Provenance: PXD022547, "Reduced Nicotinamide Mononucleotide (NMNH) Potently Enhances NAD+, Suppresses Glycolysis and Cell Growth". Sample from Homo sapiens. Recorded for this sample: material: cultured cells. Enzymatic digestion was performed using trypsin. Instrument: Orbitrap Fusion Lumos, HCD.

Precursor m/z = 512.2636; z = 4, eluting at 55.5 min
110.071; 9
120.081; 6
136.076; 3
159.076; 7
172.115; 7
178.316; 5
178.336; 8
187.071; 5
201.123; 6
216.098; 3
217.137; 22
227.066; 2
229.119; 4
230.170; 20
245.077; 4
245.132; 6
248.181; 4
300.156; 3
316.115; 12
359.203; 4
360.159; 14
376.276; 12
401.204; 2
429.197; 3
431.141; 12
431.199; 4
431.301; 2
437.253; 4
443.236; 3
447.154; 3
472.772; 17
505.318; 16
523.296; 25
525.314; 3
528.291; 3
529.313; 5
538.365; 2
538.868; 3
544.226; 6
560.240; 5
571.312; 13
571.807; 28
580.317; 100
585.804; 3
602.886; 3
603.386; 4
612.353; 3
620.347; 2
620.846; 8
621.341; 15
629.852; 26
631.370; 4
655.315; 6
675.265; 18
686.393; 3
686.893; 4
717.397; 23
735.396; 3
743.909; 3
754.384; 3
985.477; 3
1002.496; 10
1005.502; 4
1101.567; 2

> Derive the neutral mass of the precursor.
The neutral mass is 2045.025 Da, from (m/z − 1.00728) × 4.

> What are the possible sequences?
* MLDAEDIVNTARPDEK(tmt)	0.99

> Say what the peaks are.
580.317 (y8++), 571.807 (y8-NH3++), 629.852 (y9++), 523.296 (y7++), 717.397 (y4), 217.137 (a2), 230.170 (whole tag), 675.265 (b6), 472.772 (y6++), 505.318 (y2), 621.341 (y9-NH3++), 360.159 (b3), 571.312 (y8-H2O++), 316.115 (internal DAE), 431.141 (internal DAED), 376.276 (y1), 620.846 (y9-H2O++), 159.076 (internal DA-CO), 245.132 (b2), 201.123 (internal LD-CO), 187.071 (internal DA), 560.240 (b5), 431.199 (b4), 359.203 (y4++), 229.119 (internal LD), 437.253 (y5++), 245.077 (internal ED), 686.893 (y10++ M+1), 443.236 (internal NTAR), 429.197 (internal LDAE), 300.156 (internal LDA), 735.396 (y11-NH3++), 686.393 (y10++), 743.909 (y11++), 216.098 (internal NT), 620.347 (y3), 227.066 (internal ED-H2O)